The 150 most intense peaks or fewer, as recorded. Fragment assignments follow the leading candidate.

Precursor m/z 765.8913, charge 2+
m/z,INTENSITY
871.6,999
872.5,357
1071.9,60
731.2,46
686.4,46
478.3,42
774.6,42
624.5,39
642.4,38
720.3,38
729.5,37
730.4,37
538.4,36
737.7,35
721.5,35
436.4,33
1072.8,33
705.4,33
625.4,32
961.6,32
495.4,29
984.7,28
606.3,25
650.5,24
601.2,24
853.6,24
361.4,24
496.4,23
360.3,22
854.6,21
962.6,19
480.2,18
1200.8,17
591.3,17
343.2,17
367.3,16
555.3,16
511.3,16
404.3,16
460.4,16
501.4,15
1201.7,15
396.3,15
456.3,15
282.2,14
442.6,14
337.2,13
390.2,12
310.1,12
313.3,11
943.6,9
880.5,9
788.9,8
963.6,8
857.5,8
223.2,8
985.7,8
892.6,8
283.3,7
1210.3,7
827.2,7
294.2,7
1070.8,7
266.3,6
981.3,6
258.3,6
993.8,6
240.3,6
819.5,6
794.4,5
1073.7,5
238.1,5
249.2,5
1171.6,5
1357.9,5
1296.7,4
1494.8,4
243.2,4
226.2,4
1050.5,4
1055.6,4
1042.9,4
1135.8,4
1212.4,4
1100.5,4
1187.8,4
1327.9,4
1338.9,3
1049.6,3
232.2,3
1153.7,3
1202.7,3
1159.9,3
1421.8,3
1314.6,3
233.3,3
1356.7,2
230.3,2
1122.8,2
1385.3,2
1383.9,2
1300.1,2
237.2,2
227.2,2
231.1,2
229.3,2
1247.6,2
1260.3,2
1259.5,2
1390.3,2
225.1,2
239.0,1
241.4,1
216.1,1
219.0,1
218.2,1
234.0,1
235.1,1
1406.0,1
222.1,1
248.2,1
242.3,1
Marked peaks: 360.3 [y3 +GKR], 774.6 [y7], 871.6 [y8 +P], 436.4 [y8^2+], 984.7 [y9 +L], 1071.9 [y10 +S], 601.2 [y11^2+ +E], 650.5 [y12^2+ +V], 737.7 [y14^2+ +SS], 853.6 [y8-18], 642.4 [b7-18], 729.5 [a8], 872.5 [y8 isotope], 985.7 [y9 isotope], 1072.8 [y10 isotope]
Possible sequences:
1. GSSVESLPPTSEGKR (very strong)
PTMs: none
Molecular formula: C63H107N19O25
Monoisotopic mass: 1529.7686 Da
Matched intensity: 61%
Cleavages seen: 8 of 14
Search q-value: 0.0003
From protein: Mitogen-activated protein kinase kinase kinase 7 (MAP3K7, O43318)
Location: 373-387
Measured neutral mass: 1529.768 Da
Stretches of unproven order: P9-E12, G13-R15

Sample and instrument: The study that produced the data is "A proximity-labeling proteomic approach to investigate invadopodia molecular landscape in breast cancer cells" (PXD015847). The sample analysed here came from Homo sapiens. The sample: strain: MDA-MB-231; material: cells; extract: avidin pulldown of biotinylated proteins. Cleaved with trypsin. What were the spectra measured on? LTQ Orbitrap Velos. Fragments were measured at unit resolution, so match them within 0.5 m/z.